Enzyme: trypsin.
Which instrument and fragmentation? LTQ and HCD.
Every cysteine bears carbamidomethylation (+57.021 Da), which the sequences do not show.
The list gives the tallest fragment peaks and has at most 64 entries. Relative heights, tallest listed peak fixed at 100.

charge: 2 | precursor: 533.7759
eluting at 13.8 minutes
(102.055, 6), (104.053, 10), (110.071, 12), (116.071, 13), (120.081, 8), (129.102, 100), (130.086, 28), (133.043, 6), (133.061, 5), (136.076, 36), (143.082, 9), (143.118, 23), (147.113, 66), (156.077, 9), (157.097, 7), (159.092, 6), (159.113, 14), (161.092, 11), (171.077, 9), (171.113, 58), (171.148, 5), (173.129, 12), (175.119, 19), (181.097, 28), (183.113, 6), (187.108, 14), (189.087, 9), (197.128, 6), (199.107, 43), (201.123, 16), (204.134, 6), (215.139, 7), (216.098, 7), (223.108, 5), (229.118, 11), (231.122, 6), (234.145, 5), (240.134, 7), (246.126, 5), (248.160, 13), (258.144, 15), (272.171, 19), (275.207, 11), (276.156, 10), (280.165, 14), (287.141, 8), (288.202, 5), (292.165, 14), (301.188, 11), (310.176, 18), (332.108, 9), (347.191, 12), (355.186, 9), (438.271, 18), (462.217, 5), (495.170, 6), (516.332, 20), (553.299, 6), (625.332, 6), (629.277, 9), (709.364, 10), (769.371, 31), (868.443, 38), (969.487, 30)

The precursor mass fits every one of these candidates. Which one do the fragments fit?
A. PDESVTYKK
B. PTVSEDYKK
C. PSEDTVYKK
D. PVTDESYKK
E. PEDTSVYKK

Answer: B
The b and y ion matches total 5 for A, 9 for B, 5 for C, 7 for D and 5 for E.

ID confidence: near certain
Matched peaks:
mz,ion
147.113,y1
275.207,y2
438.271,y3
553.299,y4
769.371,y6
868.443,y7
969.487,y8
199.107,b2
629.277,b6
129.102,y1-H2O
130.086,y1-NH3
181.097,b2-H2O
280.165,b3-H2O
171.113,a2
159.113,internal-VS-CO
173.129,internal-TV-CO
183.113,internal-TV-H2O
187.108,internal-VS
201.123,internal-TV
292.165,internal-YK
332.108,internal-SED
495.170,internal-SEDY
102.055,imm E
136.076,imm Y